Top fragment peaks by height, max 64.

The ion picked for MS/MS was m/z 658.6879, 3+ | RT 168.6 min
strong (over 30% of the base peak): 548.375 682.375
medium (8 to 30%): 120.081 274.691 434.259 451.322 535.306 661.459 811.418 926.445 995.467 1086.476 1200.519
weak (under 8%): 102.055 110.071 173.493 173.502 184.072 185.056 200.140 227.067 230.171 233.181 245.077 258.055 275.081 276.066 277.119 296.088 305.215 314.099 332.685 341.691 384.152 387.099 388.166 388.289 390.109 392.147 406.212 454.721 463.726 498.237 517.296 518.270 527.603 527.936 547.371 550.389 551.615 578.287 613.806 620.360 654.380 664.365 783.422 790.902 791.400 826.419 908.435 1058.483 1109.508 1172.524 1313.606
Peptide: [+304.2071]-ETFEDC[+57.0215]NLLPK[+304.2071]
Estimated confidence: high
Could also be: none close
Modifications: a TMTpro tag on the N-terminus, carbamidomethylation on C6 and a TMTpro tag on K11
Chemical formula: C75[13C]14H142N16[15N]4O27S
Theoretical neutral mass: 1973.0425 Da
Precursor mass error: -0.3 ppm
Explained intensity: 80%
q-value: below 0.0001
Protein: Asparagine synthetase [glutamine-hydrolyzing] (Asns, Q61024)
Species: Mus musculus
Stretches of unproven order: none
Assigned peaks: [(548.375, "y2"), (682.375, "b3"), (451.322, "y1"), (926.445, "b5"), (811.418, "b4"), (535.306, "b2"), (1200.519, "b7"), (274.691, "y2++"), (120.081, "immonium F"), (434.259, "b1"), (1086.476, "b6"), (661.459, "y3"), (275.081, "int(C[+57.0215]N)"), (305.215, "cleaved tag"), (517.296, "b2-H2O"), (664.365, "b3-H2O"), (245.077, "int(ED)"), (1172.524, "a7"), (390.109, "int(DC[+57.0215]N)"), (102.055, "immonium E"), (654.380, "a3"), (227.067, "int(ED-H2O)"), (276.066, "int(DC[+57.0215])"), (908.435, "b5-H2O"), (783.422, "a4"), (1058.483, "a6"), (277.119, "int(FE)"), (392.147, "int(FED)"), (1313.606, "b8"), (388.166, "int(C[+57.0215]NL)")]

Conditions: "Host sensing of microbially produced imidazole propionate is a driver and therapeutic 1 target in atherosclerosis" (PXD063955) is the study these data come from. Sample from Mus musculus. Digestion of the proteins employed trypsin. The mass spectrometer used was Orbitrap Fusion, with HCD as the fragmentation method.